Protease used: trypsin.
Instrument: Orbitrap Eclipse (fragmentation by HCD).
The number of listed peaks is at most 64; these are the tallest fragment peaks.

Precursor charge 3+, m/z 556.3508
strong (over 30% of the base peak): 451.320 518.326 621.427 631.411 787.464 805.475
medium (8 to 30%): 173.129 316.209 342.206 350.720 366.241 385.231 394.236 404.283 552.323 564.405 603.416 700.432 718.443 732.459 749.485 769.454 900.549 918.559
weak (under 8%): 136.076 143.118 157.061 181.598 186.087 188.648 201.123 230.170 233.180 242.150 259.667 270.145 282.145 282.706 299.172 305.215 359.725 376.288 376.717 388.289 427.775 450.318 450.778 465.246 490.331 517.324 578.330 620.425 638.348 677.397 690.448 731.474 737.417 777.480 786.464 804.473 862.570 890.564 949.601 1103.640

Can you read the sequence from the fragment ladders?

The precursor has m/z 556.3508 and charge 3+, which gives a neutral mass of 1666.031 Da.

Beginning at water plus a proton (19.018), read the y ions from the C-terminus:
y1 451.320: +432.302 = K(+304.21)
y2 564.405: +113.085 = L/I
y3 621.427: +57.022 = G
y4 749.485: +128.058 = Q
y5 862.570: +113.085 = L/I
y6 949.601: +87.031 = S
Last y ion to MH+: 717.44 = a gap (residues unknown)

Reading from the N-terminal end, the b series starts at a proton (1.007):
b1 404.283: +403.276 = V with the terminal +304.21
b2 518.326: +114.043 = N
b3 631.411: +113.085 = L/I
b4 718.443: +87.032 = S
b5 805.475: +87.032 = S
b6 918.559: +113.084 = L/I
b8 1103.640: +185.081 = a mass that would fit A + N, or G + Q
How far from the last b ion to MH+ minus water? 545.39 = a mass that would fit K(+304.21) + L/I

matched_peptide = (tmtpro)-VNISSLQGLK(tmtpro); calculated_mass = 1666.027 Da. These steps cannot tell L from I.

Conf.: 99%
Peaks accounted for: 451.320 [y1], 564.405 [y2], 282.706 [y2^2+], 621.427 [y3], 749.485 [y4], 862.570 [y5], 949.601 [y6], 404.283 [b1], 518.326 [b2], 631.411 [b3], 718.443 [b4], 805.475 [b5], 918.559 [b6], 1103.640 [b8], 731.474 [y4-H2O], 732.459 [y4-NH3], 700.432 [b4-H2O], 787.464 [b5-H2O], 900.549 [b6-H2O], 376.288 [a1], 490.331 [a2], 603.416 [a3], 690.448 [a4], 777.480 [a5], 890.564 [a6], 173.129 [internal IS-CO], 186.087 [internal QG], 201.123 [internal IS], 242.150 [internal LQ], 299.172 [internal LQG], 305.215 [tag ion]